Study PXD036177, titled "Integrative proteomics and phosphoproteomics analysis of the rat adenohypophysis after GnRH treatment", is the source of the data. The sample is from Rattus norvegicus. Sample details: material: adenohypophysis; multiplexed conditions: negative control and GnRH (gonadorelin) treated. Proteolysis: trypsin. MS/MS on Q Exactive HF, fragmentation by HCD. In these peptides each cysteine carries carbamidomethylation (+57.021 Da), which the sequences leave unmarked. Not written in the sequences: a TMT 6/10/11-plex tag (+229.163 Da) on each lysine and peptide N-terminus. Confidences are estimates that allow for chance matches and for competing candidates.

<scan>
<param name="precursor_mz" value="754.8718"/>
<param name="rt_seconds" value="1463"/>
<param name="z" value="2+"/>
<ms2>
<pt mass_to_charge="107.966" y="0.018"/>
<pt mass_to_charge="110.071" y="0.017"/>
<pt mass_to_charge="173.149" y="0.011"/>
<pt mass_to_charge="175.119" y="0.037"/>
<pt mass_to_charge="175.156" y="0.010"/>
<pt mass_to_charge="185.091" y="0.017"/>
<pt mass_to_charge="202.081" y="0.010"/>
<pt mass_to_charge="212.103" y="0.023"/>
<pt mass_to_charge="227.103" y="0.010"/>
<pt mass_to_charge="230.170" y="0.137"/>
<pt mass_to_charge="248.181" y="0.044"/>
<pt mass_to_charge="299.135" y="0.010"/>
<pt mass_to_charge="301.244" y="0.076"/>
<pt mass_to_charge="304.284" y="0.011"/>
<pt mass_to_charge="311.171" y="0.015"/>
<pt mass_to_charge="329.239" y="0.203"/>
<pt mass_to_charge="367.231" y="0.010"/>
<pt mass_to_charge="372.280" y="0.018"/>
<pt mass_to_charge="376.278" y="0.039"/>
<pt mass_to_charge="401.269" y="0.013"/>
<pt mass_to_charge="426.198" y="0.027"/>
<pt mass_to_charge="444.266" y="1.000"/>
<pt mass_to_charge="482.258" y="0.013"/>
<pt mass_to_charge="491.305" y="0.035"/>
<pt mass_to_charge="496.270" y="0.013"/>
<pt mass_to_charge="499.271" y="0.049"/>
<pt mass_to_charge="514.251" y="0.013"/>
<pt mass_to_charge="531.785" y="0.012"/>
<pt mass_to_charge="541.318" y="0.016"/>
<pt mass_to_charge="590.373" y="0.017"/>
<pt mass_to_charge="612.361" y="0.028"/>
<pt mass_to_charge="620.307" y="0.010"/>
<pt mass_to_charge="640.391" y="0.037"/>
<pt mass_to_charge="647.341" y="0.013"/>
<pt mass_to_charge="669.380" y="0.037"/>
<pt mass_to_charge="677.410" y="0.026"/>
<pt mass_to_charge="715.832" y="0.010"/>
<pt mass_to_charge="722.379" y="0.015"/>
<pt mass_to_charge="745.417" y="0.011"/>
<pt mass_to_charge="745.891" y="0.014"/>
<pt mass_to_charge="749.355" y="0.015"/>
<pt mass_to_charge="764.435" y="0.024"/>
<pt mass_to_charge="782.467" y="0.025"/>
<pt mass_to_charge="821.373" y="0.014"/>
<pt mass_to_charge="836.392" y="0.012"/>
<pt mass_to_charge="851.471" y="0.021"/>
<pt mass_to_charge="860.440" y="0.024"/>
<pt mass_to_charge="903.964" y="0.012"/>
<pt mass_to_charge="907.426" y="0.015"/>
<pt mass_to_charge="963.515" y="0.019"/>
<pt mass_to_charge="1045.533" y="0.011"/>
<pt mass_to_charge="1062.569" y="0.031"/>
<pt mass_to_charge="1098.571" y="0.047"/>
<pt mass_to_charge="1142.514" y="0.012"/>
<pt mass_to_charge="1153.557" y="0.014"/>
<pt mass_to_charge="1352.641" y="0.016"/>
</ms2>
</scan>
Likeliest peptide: HEASSPFFSDR
Reliability: fairly high, 90%
Modifications: only the fixed ones; Formula: C64[13C]4H98N17[15N]O21; Share of listed intensity explained: 9%; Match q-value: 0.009; Organism: Rattus norvegicus; Stretches of unproven order: A3-D10
Ion assignments:
* 230.170 = tag ion
* 175.119 = y1
* 110.071 = immonium H
* 496.270 = b2
* 1142.514 = y10
* 367.231 = b1